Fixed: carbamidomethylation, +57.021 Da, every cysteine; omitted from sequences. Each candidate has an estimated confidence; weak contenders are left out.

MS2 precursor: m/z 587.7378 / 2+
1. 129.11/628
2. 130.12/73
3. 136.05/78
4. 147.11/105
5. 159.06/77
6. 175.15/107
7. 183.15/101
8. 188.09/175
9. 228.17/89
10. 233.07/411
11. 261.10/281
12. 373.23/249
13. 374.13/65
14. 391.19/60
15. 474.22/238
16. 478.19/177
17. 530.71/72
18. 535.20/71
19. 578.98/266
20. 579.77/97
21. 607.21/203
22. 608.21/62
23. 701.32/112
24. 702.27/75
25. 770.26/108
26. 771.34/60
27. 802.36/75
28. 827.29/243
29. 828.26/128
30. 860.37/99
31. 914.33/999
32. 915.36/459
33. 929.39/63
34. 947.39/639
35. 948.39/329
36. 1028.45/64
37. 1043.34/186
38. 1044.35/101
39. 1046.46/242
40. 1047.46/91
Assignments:
- imm. Y, 136.05
- y1, 175.15
- a2, 233.07
- b2, 261.10
- y3-H2O, 373.23
- y3, 391.19
- y4, 478.19
- precursor-H2O(2+), 578.98
- y5, 607.21
- y5+i, 608.21
- y6, 770.26
- y6+i, 771.34
- y7, 827.29
- y7+i, 828.26
- y8, 914.33
- y8+i, 915.36
- y9, 1043.34
- y9+i, 1044.35
Best match: MESGYESSER
Confidence: 99%
Modifications: none | Elemental formula: C46H71N13O21S | Intensity explained: 54% | Order taken from the database: S8-E9

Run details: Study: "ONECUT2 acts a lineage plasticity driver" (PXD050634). Origin (species): Homo sapiens. The sample: treatment: Myc-Trap pull-down (bait ONECUT2-myc); extract: Myc-Trap immunoprecipitate, in-gel tryptic digest. The proteins were cleaved with trypsin. Analysis was carried out on Orbitrap Fusion Lumos. Fragment m/z values are accurate only to about 0.5.